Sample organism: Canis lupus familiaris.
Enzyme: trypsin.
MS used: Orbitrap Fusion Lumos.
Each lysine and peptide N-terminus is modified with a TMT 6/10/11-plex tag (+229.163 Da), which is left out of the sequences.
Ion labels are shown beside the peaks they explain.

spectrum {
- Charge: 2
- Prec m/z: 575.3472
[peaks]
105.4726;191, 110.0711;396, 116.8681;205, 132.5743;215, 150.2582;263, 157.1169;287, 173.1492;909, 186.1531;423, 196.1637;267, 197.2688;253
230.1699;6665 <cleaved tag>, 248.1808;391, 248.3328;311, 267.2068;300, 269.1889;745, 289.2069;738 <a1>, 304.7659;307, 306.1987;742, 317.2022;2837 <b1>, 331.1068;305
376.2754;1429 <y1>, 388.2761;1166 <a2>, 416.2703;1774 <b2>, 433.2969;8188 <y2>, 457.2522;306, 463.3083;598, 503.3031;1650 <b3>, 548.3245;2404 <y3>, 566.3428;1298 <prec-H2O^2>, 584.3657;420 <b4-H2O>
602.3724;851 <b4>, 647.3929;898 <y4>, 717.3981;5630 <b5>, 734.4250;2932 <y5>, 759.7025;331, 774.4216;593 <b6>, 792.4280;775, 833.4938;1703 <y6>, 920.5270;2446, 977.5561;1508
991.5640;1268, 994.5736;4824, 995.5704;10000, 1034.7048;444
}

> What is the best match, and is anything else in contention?
  SVSVDGK | 99%

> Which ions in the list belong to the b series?
b1, b2, b3, b4, b5 and b6.

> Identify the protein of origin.
AP-3 complex subunit delta-1 (A0A8C0SF13), residues 1237 to 1243 (other genes whose proteins hold it: 1).

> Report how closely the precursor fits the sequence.
Compared with the calculated m/z (575.3476), the error amounts to -0.7 ppm.